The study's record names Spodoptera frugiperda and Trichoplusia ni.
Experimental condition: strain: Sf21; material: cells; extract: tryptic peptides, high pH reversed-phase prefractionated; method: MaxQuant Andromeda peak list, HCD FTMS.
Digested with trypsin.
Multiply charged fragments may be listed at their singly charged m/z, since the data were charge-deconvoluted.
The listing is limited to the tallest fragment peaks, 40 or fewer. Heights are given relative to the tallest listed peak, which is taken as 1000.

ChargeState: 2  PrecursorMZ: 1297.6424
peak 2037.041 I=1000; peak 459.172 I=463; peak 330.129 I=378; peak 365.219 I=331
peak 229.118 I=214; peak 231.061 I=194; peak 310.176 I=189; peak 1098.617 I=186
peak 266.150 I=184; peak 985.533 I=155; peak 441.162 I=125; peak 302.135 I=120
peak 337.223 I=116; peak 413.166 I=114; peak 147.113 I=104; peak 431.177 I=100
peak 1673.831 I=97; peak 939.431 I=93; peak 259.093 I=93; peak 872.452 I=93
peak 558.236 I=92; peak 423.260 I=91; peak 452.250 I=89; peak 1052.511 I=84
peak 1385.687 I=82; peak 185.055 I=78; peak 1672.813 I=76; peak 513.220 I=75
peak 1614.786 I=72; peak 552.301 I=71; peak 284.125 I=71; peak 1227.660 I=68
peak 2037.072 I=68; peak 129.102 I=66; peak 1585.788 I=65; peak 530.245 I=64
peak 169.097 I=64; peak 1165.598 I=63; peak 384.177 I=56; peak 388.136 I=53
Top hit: N[+0.9840]DVEVPPAVSSLGYLLEEEELYK
Match confidence: high
Other possibilities: none close
PTMs: deamidation on N1
Formula: C117H180N24O42
Bond coverage: 13 of 22
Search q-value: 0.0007
Neutral mass: 2593.270 Da
Interpreted peaks:
2037.041 y18
459.172 b4
330.129 b3
365.219 internal VPPA
229.118 internal VE
231.061 b2
310.176 y2
266.150 internal PPA
441.162 b4-H2O
302.135 a3
147.113 y1
431.177 a4
939.431 y7
259.093 internal EE
558.236 b5
423.260 y3
452.250 internal PPAVS
1052.511 y8
1385.687 y11
552.301 y4
129.102 y1-H2O
1585.788 y13
530.245 a5
169.097 internal PA
1165.598 y9
388.136 internal EEE